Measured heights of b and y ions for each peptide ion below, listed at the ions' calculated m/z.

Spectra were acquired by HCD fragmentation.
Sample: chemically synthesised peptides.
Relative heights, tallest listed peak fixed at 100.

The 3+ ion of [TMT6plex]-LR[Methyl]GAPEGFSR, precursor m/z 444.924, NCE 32
175.119,71 "y1"
257.189,16 "b2++"
262.151,10 "y2"
285.700,16 "b3++"
321.218,21 "b4++"
343.254,19 "b1"
346.672,91 "y6++"
369.745,4 "b5++"
409.219,8 "y3"
434.266,55 "b6++"
462.777,72 "b7++"
466.241,100 "y4"
495.759,4 "y9++"
536.311,43 "b8++"
579.827,43 "b9++"
595.283,48 "y5"
641.430,4 "b4"
692.336,65 "y6"
763.373,13 "y7"
820.395,14 "y8"
924.546,16 "b7"

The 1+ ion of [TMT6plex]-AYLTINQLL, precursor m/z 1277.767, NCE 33
301.207,27 "b1"
464.271,54 "b2"
577.355,62 "b3"
678.402,100 "b4"
791.486,38 "b5"
905.529,35 "b6"
1033.588,37 "b7"
1146.672,14 "b8"

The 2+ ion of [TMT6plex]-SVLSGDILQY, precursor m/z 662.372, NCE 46
182.081,8 "y1"
317.202,20 "b1"
416.271,29 "b2"
529.355,22 "b3"
616.387,9 "b4"
673.408,7 "b5"
788.435,100 "b6"
901.519,3 "b7"

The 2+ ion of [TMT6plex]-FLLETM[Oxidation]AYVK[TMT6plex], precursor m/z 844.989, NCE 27
376.276,100 "y1"
377.239,62 "b1"
475.344,42 "y2"
490.323,73 "b2"
603.407,66 "b3"
638.407,33 "y3"
709.445,29 "y4"
732.449,61 "b4"
833.497,32 "b5"
856.480,16 "y5"
957.528,29 "y6"
980.532,8 "b6"
1051.570,10 "b7"
1086.570,22 "y7"
1199.654,22 "y8"
1214.633,10 "b8"
1312.738,11 "y9"
1313.701,27 "b9"

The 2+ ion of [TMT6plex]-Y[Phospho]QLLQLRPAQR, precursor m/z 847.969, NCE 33
175.119,80 "y1"
303.178,15 "y2"
471.267,100 "y4"
473.200,40 "b1"
491.301,6 "y8++"
601.258,30 "b2"
611.873,23 "y10++"
612.839,23 "b7++"
627.369,20 "y5"
714.343,37 "b3"
740.453,18 "y6"
760.913,24 "b10++"
827.427,78 "b4"
868.511,43 "y7"
955.485,32 "b5"
981.595,17 "y8"
1068.569,13 "b6"
1094.679,8 "y9"
1222.738,10 "y10"
1224.670,30 "b7"
1520.819,23 "b10"

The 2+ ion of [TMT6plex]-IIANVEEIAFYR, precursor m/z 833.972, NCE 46
175.119,66 "y1"
338.182,15 "y2"
343.254,100 "b1"
456.338,48 "b2"
485.251,10 "y3"
527.375,37 "b3"
556.288,13 "y4"
641.418,79 "b4"
669.372,19 "y5"
740.487,29 "b5"
798.414,12 "y6"
869.529,23 "b6"
927.457,3 "y7"
998.572,20 "b7"
1026.526,4 "y8"
1111.656,1 "b8"
1140.568,2 "y9"
1211.605,7 "y10"
1324.690,5 "y11"

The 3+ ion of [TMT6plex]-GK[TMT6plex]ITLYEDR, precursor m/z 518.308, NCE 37
175.119,100 "y1"
287.192,3 "b1"
290.146,67 "y2"
322.728,10 "b2++"
379.270,11 "b3++"
419.188,2 "y3"
429.794,38 "b4++"
486.336,56 "b5++"
567.868,40 "b6++"
582.252,8 "y4"
632.389,53 "b7++"
633.866,3 "y8++"
644.450,1 "b2"
689.903,69 "b8++"
695.336,7 "y5"
796.384,10 "y6"
858.581,2 "b4"
909.468,5 "y7"
971.665,1 "b5"

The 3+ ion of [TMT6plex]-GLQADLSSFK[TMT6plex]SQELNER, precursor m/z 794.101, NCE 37
175.119,57 "y1"
287.192,29 "b1"
304.162,8 "y2"
400.276,33 "b2"
418.204,8 "y3"
528.334,38 "b3"
531.289,34 "y4"
599.371,12 "b4"
616.843,7 "y8++"
660.331,9 "y5"
690.378,6 "y9++"
714.398,100 "b5"
733.894,13 "y10++"
753.440,23 "b10++"
777.410,15 "y11++"
796.956,10 "b11++"
827.482,19 "b6"
833.952,65 "y12++"
860.985,12 "b12++"
875.422,25 "y7"
891.465,9 "y13++"
914.514,10 "b7"
925.507,28 "b13++"
926.984,8 "y14++"
982.049,7 "b14++"
991.013,11 "y15++"
1039.070,12 "b15++"
1047.555,3 "y16++"
1103.591,27 "b16++"
1148.615,4 "b9"

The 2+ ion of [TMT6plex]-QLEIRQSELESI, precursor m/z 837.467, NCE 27
132.102,2 "y1"
219.134,9 "y2"
358.229,21 "b1"
471.313,10 "b2"
499.303,5 "b6++"
600.355,32 "b3"
607.341,26 "b8++"
663.883,18 "b9++"
713.440,7 "b4"
728.404,100 "b10++"
771.920,53 "b11++"
869.541,4 "b5"
961.495,6 "y8"
1074.579,22 "y9"
1203.622,4 "y10"
1316.706,12 "y11"
1326.758,3 "b9"
1455.800,4 "b10"

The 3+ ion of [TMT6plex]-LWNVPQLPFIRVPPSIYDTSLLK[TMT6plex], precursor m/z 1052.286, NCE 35
343.254,43 "b1"
376.276,43 "y1"
489.360,22 "y2"
529.334,22 "b2"
602.444,4 "y3"
643.377,61 "b3"
689.476,4 "y4"
731.921,17 "y11++"
742.445,74 "b4"
790.524,30 "y5"
797.477,17 "b11++"
847.011,9 "b12++"
905.551,9 "y6"
967.556,13 "b6"
1038.109,22 "y16++"
1068.614,9 "y7"
1080.640,17 "b7"
1094.651,4 "y17++"
1158.680,9 "y18++"
1183.167,22 "b18++"
1207.206,100 "y19++"
1256.741,17 "y20++"
1268.730,4 "y9"
1277.207,9 "b20++"
1313.762,13 "y21++"
1333.749,9 "b21++"
1365.783,4 "y10"
1406.802,22 "y22++"
1462.835,22 "y11"

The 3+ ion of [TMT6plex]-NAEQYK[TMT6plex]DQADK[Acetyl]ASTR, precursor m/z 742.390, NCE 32
175.119,27 "y1"
276.167,3 "y2"
344.213,19 "b1"
363.199,9 "y3"
415.250,18 "b2"
434.236,5 "y4"
544.293,22 "b3"
596.840,21 "b6++"
604.341,99 "y5"
654.353,100 "b7++"
672.351,13 "b4"
695.878,6 "y10++"
718.383,22 "b8++"
719.368,21 "y6"
753.901,16 "b9++"
777.410,7 "y11++"
790.405,10 "y7"
811.415,77 "b10++"
835.415,6 "b5"
841.439,11 "y12++"
896.468,17 "b11++"
905.960,6 "y13++"
918.464,44 "y8"
931.986,12 "b12++"
941.479,7 "y14++"
975.502,8 "b13++"
1026.026,21 "b14++"
1033.491,11 "y9"

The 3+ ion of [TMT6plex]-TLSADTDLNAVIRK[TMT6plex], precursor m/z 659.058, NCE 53
266.692,1 "y2++"
331.218,100 "b1"
372.768,2 "y4++"
376.276,87 "y1"
408.287,1 "y5++"
444.302,48 "b2"
521.850,4 "y7++"
531.334,50 "b3"
602.371,23 "b4"
717.398,42 "b5"
800.449,6 "b13++"
815.566,2 "y5"
818.446,4 "b6"
929.609,3 "y6"
933.473,36 "b7"
1042.693,3 "y7"
1046.557,3 "b8"
1160.600,2 "b9"